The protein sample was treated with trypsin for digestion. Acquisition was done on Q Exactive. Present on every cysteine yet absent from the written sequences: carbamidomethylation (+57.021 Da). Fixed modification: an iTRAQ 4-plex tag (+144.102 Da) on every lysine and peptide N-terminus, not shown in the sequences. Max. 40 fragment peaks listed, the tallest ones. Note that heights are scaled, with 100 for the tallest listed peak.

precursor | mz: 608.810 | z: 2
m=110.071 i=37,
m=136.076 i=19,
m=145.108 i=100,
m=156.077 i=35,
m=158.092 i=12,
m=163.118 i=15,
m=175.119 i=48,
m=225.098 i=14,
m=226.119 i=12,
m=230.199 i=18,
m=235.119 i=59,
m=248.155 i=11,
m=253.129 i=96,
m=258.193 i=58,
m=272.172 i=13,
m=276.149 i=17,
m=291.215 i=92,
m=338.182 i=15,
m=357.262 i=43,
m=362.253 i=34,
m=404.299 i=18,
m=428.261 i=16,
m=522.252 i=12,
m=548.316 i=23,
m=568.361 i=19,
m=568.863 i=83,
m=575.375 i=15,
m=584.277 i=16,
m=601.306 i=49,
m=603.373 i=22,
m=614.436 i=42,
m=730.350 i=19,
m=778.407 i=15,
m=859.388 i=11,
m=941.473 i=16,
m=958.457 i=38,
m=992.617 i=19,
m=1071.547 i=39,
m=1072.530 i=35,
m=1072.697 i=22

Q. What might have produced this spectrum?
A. MYTEGEAK
Est. probability: 0.99

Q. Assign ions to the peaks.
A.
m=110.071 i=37 ?,
m=136.076 i=19 immonium Y,
m=145.108 i=100 intact tag,
m=156.077 i=35 ?,
m=158.092 i=12 ?,
m=163.118 i=15 ?,
m=175.119 i=48 ?,
m=225.098 i=14 ?,
m=226.119 i=12 ?,
m=230.199 i=18 ?,
m=235.119 i=59 ?,
m=248.155 i=11 a1,
m=253.129 i=96 ?,
m=258.193 i=58 ?,
m=272.172 i=13 ?,
m=276.149 i=17 b1,
m=291.215 i=92 y1,
m=338.182 i=15 ?,
m=357.262 i=43 ?,
m=362.253 i=34 y2,
m=404.299 i=18 ?,
m=428.261 i=16 ?,
m=522.252 i=12 b3-H2O,
m=548.316 i=23 y4,
m=568.361 i=19 ?,
m=568.863 i=83 ?,
m=575.375 i=15 ?,
m=584.277 i=16 ?,
m=601.306 i=49 ?,
m=603.373 i=22 ?,
m=614.436 i=42 ?,
m=730.350 i=19 ?,
m=778.407 i=15 y6,
m=859.388 i=11 ?,
m=941.473 i=16 y7,
m=958.457 i=38 ?,
m=992.617 i=19 ?,
m=1071.547 i=39 ?,
m=1072.530 i=35 ?,
m=1072.697 i=22 ?

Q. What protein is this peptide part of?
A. Acylphosphatase-2 (Acyp2, P56375), residues 32 to 39.

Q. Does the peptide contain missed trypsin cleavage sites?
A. None were missed.

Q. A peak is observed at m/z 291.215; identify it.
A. What appears at m/z 291.215 is y1, namely the last residue (K), charge 1+.

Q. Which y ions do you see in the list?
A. y1, y2, y4, y6 and y7.